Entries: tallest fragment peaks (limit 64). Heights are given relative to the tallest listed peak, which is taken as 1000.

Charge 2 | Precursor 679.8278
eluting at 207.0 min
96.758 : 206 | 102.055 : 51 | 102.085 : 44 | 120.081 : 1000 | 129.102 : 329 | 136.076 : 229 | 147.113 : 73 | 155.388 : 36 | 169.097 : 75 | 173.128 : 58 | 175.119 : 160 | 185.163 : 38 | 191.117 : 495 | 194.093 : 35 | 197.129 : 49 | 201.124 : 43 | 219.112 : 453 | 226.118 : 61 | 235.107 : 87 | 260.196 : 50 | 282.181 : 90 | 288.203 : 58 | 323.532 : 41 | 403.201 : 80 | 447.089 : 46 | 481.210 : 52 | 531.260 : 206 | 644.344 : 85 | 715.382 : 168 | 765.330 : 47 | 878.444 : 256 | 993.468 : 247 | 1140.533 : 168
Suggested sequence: FAFDYALQNNR - confident, 99%
Modifications: none
Elemental formula: C62H87N17O18
Monoisotopic mass: 1357.6415 Da
Bond coverage: 8 of 10
Source protein: Isopropylmalate dehydrogenase-like domain-containing protein (TRIADDRAFT_63943, B3RY01)
Residues: 232-242
Precursor neutral mass: 1357.641 Da
Fragment assignments:
120.081  imm(F)
136.076  imm(Y)
175.119  y(1)
191.117  a(2)
219.112  b(2)
235.107  int(YA)
403.201  y(3)
481.210  b(4)
531.260  y(4)
644.344  y(5)
715.382  y(6)
878.444  y(7)
993.468  y(8)
1140.533  y(9)

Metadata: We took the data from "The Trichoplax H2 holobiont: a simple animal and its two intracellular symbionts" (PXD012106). In terms of species, the sample is from Trichoplax sp. H2. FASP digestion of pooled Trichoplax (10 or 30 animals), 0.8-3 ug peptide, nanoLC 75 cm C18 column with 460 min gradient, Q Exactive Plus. Sample details: material: whole animals. Digestion: trypsin. The data were collected using HCD fragmentation.